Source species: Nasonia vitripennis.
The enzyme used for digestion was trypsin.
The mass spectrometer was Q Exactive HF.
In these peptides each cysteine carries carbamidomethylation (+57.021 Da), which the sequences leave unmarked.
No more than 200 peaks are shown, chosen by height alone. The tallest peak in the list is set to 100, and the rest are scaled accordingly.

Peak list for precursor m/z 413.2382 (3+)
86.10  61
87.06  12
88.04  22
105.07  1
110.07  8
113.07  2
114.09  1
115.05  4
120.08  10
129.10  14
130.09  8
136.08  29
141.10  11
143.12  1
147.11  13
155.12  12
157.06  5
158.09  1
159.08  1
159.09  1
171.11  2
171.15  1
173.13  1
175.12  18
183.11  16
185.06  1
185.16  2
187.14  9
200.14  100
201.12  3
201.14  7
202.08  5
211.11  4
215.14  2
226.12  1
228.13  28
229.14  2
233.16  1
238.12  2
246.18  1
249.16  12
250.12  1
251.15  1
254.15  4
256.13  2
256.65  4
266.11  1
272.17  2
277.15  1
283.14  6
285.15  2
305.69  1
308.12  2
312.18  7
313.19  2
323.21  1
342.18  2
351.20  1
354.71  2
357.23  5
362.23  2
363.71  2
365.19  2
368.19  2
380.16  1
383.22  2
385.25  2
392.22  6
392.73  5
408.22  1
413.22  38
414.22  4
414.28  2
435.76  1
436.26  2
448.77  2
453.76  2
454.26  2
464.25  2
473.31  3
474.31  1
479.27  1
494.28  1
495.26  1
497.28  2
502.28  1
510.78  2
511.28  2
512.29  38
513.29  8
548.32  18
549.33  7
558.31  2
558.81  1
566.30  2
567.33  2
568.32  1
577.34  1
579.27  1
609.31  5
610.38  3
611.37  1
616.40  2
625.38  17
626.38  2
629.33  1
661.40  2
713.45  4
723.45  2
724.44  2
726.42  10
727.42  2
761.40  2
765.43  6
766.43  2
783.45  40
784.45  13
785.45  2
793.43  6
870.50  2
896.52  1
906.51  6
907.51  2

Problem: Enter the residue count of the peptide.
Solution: 11 residues in total.

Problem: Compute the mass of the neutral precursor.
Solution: It comes to 1236.693 Da, via (m/z − 1.00728) × 3.

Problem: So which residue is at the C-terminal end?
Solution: Arginine, i.e. R.

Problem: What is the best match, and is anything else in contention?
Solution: NINLGTIVTHR, 0.99

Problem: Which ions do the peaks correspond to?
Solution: 86.10 [immonium L/I], 87.06 [a1], 110.07 [immonium H], 143.12 [internal-LG-CO], 158.09 [y1-NH3], 159.08 [internal-GT], 171.11 [internal-LG], 173.13 [internal-VT-CO], 175.12 [y1], 183.11 [internal-VT-H2O], 187.14 [internal-TI-CO], 200.14 [a2], 201.12 [internal-VT], 201.14 [a2 13C], 211.11 [b2-NH3], 215.14 [internal-TI], 228.13 [b2], 229.14 [b2 13C], 256.65 [y4++], 285.15 [internal-NLG], 312.18 [y2], 313.19 [y5++], 342.18 [b3], 354.71 [y6-H2O++], 363.71 [y6++], 383.22 [y7-H2O++], 392.22 [y7++], 392.73 [y7++ 13C], 448.77 [y8++], 494.28 [y4-H2O], 512.29 [y4], 513.29 [y4 13C], 625.38 [y5], 626.38 [y5 13C], 726.42 [b7], 727.42 [b7 13C], 765.43 [y7-H2O], 766.43 [y7-H2O 13C], 783.45 [y7], 784.45 [y7 13C], 785.45 [y7 13C2]

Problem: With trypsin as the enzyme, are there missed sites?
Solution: No missed sites.

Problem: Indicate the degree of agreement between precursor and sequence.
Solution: Calculated m/z: 413.2386; error: -0.9 ppm.